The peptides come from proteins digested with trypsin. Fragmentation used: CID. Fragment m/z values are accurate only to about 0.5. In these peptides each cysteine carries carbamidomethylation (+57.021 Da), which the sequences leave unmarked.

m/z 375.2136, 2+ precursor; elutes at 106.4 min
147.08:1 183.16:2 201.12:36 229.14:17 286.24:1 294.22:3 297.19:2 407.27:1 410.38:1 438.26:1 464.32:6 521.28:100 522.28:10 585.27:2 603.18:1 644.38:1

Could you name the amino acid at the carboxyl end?
K, lysine.

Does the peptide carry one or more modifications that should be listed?
No.

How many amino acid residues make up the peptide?
Length: 7 residues.

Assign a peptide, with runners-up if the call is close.
DLGGLFK (0.99)

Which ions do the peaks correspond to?
y5 at 521.28, a2 at 201.12, b2 at 229.14, y5 iso1 at 522.28, y4 at 464.32, y2 at 294.22, b6-H2O at 585.27, y1 at 147.08, b5-H2O at 438.26, y3 at 407.27